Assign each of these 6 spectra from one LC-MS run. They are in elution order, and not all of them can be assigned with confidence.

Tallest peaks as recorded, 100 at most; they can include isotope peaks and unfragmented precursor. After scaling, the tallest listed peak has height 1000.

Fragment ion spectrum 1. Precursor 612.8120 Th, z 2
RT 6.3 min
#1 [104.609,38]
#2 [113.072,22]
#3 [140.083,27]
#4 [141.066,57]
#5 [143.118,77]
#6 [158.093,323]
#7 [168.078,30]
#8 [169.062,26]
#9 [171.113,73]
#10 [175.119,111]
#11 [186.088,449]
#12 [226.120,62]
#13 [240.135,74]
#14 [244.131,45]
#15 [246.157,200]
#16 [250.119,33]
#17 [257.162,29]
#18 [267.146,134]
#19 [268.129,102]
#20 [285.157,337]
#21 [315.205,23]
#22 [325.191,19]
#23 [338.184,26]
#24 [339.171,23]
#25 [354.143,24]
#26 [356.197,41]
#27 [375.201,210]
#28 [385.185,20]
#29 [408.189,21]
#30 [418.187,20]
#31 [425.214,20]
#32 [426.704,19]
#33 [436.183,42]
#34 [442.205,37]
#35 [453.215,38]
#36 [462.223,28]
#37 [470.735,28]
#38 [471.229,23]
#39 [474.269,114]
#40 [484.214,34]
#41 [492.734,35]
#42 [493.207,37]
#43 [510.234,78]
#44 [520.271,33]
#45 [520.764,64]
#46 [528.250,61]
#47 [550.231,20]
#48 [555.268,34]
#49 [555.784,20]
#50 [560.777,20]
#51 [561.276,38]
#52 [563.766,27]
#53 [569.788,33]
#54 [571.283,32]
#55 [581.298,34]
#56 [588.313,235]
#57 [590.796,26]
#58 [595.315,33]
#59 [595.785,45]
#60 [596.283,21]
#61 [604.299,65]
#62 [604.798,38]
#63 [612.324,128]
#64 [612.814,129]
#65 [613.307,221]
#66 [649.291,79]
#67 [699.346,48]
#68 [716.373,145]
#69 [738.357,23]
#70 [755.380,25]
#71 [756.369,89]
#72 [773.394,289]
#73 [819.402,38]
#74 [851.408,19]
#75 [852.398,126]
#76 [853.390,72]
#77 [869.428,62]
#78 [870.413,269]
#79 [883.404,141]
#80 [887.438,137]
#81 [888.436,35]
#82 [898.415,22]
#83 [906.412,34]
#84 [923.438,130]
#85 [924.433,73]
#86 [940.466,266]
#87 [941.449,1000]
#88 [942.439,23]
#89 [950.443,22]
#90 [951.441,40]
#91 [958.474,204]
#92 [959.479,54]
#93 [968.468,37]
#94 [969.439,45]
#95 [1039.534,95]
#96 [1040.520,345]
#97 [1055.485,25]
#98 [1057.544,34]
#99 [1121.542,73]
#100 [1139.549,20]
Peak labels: no assignments
ID: not identified

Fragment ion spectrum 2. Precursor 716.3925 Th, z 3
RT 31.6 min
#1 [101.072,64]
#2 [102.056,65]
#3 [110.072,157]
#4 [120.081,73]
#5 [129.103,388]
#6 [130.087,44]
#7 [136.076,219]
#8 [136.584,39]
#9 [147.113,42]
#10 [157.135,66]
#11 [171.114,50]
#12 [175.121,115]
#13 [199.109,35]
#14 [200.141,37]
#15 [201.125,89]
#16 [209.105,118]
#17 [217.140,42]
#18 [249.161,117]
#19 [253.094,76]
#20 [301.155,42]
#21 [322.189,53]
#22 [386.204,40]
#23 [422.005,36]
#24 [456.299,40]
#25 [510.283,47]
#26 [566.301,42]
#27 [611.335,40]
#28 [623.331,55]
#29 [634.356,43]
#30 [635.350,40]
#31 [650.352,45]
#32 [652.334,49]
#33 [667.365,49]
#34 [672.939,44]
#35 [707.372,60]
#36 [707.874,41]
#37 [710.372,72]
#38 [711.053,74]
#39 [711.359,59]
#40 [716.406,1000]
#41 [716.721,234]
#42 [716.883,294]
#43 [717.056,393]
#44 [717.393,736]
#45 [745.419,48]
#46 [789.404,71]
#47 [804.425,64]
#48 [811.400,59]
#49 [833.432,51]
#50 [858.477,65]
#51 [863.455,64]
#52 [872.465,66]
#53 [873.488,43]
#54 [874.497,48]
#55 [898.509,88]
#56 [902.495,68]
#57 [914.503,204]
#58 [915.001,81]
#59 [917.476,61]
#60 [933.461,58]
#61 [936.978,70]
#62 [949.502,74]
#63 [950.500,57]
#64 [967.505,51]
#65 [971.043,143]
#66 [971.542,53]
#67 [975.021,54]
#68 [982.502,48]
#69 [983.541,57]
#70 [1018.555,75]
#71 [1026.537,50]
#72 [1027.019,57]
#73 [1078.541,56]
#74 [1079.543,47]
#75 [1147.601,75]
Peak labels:
102.06,E immonium
175.12,y1
200.14,b2
634.36,y5
707.37,b15²⁺
707.87,b15²⁺ iso1
863.46,b18-NH3²⁺
917.48,y18²⁺
949.50,y8
950.50,y8 iso1
1078.54,y9
1079.54,y9 iso1
ID: KALGLAGVMGGLESEVTEKTR selected as M+1 - 90%

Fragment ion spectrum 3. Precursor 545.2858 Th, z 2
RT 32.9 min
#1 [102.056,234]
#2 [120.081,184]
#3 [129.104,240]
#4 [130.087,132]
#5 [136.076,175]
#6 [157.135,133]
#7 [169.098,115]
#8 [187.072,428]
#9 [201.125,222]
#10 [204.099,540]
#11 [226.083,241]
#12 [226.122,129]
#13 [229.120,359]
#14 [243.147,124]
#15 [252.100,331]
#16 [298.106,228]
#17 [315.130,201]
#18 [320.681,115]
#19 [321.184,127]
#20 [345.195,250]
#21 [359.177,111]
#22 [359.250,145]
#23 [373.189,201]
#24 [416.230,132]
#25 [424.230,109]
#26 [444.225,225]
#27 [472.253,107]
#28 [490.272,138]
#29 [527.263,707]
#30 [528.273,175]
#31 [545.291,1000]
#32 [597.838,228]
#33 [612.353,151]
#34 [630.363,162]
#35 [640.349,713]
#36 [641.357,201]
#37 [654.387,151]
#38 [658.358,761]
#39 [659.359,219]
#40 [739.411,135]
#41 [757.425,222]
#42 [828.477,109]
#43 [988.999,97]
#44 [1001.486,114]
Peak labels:
102.06,E immonium
120.08,F immonium
169.10,b2
187.07,y2-NH3
201.13,VE-CO internal
204.10,y2
226.12,b3
229.12,VE internal
315.13,y3-H2O
345.20,a4
373.19,b4
416.23,a5
444.23,b5
527.26,b6-H2O
528.27,y5-NH3
630.36,a7
640.35,b7-H2O
641.36,b7-H2O iso1
658.36,b7
659.36,b7 iso1
739.41,b8-H2O
757.43,b8
ID: PAGFATLVENA - 99%

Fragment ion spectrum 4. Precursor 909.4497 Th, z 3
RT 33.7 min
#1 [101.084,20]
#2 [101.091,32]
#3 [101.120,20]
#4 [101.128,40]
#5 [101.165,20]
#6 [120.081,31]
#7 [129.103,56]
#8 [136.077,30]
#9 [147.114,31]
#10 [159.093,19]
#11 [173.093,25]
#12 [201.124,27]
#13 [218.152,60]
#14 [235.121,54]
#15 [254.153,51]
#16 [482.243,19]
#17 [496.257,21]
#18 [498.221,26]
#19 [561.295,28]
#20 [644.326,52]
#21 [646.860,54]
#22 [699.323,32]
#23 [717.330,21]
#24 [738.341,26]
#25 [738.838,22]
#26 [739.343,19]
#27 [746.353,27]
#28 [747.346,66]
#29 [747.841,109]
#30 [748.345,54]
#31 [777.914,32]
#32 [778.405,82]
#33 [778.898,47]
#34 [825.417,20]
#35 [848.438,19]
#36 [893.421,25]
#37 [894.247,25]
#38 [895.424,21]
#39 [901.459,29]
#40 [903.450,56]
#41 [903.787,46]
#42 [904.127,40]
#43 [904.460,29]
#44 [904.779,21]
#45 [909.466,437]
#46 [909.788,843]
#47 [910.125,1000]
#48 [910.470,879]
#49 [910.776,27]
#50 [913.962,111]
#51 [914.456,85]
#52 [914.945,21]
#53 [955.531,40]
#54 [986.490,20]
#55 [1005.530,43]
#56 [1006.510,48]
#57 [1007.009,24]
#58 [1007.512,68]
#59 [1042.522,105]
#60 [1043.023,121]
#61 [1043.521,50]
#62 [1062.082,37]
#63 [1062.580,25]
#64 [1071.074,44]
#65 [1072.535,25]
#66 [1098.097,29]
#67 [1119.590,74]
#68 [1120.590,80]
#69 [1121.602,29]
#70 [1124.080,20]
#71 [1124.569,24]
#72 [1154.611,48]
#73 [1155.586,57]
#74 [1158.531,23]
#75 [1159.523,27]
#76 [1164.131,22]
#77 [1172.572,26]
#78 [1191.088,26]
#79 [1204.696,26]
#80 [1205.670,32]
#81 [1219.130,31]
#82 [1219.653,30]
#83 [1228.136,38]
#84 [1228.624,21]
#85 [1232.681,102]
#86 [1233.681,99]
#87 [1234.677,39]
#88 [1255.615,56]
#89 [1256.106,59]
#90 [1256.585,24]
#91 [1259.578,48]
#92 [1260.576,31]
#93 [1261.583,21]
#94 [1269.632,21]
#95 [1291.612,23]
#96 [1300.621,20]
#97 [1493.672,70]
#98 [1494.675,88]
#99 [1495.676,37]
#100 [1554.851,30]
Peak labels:
120.08,F immonium
136.08,Y immonium
201.12,b3²⁺
496.26,y4
738.34,y13-H2O²⁺
738.84,y13-H2O²⁺ iso1
739.34,y13-H2O²⁺ iso2
746.35,b6
747.35,y13²⁺
825.42,y7
893.42,b7
903.45,precursor-NH3³⁺
903.79,precursor-NH3³⁺ iso1
904.13,precursor-NH3³⁺ iso2
904.46,precursor-NH3³⁺ iso3
1006.51,b8
1007.51,b8 iso1
1119.59,b9
1120.59,b9 iso1
1121.60,b9 iso2
1158.53,y10
1232.68,b10
1233.68,b10 iso1
1234.68,b10 iso2
1259.58,y11
1260.58,y11 iso1
1261.58,y11 iso2
1493.67,y13
1494.68,y13 iso1
1495.68,y13 iso2
ID: FRPETDFILIPHTSMDTLDYTGR selected as M+1 - 90%

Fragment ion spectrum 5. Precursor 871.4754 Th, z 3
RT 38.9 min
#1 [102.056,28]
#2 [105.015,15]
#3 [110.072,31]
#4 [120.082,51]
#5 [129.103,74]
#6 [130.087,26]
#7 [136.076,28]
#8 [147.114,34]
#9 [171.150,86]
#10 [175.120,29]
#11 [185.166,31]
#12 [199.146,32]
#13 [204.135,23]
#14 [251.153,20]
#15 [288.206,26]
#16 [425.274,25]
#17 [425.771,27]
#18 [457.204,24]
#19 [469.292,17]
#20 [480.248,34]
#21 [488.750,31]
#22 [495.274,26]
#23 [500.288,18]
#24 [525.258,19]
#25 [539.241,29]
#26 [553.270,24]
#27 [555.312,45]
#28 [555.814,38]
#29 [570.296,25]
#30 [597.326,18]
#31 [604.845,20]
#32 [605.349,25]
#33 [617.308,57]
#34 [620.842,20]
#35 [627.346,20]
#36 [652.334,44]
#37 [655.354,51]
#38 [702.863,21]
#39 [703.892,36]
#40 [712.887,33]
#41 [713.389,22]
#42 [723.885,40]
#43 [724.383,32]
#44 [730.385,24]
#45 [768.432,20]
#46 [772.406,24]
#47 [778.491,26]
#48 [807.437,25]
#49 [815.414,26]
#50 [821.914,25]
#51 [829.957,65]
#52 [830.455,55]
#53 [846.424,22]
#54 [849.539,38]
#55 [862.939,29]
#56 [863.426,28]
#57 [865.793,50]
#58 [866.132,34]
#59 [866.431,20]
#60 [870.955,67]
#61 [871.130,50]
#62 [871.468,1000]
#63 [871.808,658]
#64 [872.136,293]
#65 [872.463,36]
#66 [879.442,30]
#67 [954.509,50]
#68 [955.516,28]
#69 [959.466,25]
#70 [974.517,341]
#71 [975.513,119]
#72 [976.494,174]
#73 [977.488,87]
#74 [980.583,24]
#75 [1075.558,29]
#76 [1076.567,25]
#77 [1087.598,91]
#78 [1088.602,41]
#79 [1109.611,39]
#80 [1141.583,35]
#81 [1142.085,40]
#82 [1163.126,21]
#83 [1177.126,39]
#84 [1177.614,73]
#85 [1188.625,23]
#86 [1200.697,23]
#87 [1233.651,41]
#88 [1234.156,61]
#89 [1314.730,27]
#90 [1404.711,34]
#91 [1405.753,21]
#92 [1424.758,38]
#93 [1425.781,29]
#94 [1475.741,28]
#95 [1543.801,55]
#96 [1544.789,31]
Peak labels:
102.06,E immonium
129.10,y1-H2O
130.09,y1-NH3
147.11,y1
171.15,a2
199.15,b2
425.27,b8²⁺
469.29,b4
488.75,y8²⁺
555.31,b10²⁺
555.81,b10²⁺ iso1
604.85,b11²⁺
605.35,b11²⁺ iso1
652.33,y11²⁺
702.86,y12²⁺
703.89,b13-H2O²⁺
712.89,b13²⁺
713.39,b13²⁺ iso1
778.49,b7
849.54,b8
865.79,precursor-NH3³⁺
866.13,precursor-NH3³⁺ iso1
871.47,precursor³⁺
871.81,precursor³⁺ iso1
872.14,precursor³⁺ iso2
872.46,precursor³⁺ iso3
879.44,y7
959.47,y8-NH3
974.52,y17²⁺
976.49,y8
980.58,b9
1075.56,y9
1076.57,y9 iso1
1109.61,b10
1141.58,b20²⁺
1142.09,b20²⁺ iso1
1177.13,b21²⁺
1188.63,y10
1233.65,b22²⁺
1234.16,b22²⁺ iso1
1404.71,y12
1424.76,b13
ID: VVNRPVIAMEVTDIVPPWNEAIK and a sodium ion in place of a proton (+21.982 Da), position not fixed by the fragments - 90%

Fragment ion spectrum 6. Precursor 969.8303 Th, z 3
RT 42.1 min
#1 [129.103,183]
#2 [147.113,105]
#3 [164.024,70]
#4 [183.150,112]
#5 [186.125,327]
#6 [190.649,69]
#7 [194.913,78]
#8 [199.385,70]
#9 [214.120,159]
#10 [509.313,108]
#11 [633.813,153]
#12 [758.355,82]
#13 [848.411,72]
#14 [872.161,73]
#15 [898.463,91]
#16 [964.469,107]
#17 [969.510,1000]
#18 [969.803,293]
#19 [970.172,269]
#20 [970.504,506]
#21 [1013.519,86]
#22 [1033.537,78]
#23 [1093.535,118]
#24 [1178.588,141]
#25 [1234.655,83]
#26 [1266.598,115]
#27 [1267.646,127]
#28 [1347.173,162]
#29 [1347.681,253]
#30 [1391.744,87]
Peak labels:
129.10,y1-H2O
147.11,y1
186.13,a2
214.12,b2
509.31,PLQGI internal
633.81,y10²⁺
1266.60,y10
1347.17,y23²⁺
1347.68,y23²⁺ iso1
ID: NVPLQGIVIEDFDLSPDIYTMRENK selected as M+1 - 60%

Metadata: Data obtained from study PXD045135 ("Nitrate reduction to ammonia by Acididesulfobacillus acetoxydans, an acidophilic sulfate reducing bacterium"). Species: Acididesulfobacillus acetoxydans. The protease used was trypsin. MS2 spectra: HCD, acquired on Orbitrap Exploris 480.